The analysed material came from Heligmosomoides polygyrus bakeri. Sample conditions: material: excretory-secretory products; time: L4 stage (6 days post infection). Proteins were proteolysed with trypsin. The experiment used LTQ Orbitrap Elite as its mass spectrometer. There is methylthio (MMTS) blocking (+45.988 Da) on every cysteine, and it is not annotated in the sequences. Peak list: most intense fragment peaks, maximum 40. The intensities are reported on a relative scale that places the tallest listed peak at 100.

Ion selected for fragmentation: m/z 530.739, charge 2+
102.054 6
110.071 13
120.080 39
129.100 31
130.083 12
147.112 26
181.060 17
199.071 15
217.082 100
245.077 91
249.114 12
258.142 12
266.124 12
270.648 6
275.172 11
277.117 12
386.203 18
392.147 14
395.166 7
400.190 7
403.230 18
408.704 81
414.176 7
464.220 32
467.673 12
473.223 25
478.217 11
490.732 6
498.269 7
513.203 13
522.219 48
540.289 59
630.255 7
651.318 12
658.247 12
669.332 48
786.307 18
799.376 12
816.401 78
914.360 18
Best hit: DEFEHQQK
P(correct): 0.99
Modified residues: none
Backbone bonds with an ion: 7 of 7
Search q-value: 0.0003
Protein match: Heat shock protein 70 (HPBE_LOCUS9589, A0A183FPM9)
Position in protein: 589-596
Species: Heligmosomoides polygyrus
Measured neutral mass: 1059.463 Da
Matched peaks:
102.054 6 imm(E)
110.071 13 imm(H)
120.080 39 imm(F)
129.100 31 unknown
130.083 12 unknown
147.112 26 y1
181.060 17 unknown
199.071 15 unknown
217.082 100 a2
245.077 91 b2
249.114 12 unknown
258.142 12 y2-NH3
266.124 12 int(HQ)
270.648 6 y4^2
275.172 11 y2
277.117 12 int(EF)
386.203 18 y3-NH3
392.147 14 b3
395.166 7 int(EHQ)
400.190 7 y6-NH3^2
403.230 18 y3
408.704 81 y6^2
414.176 7 int(FEH)
464.220 32 y7-H2O^2
467.673 12 unknown
473.223 25 y7^2
478.217 11 unknown
490.732 6 unknown
498.269 7 unknown
513.203 13 unknown
522.219 48 unknown
540.289 59 y4
630.255 7 a5
651.318 12 y5-H2O
658.247 12 b5
669.332 48 y5
786.307 18 b6
799.376 12 y6-NH3
816.401 78 y6
914.360 18 b7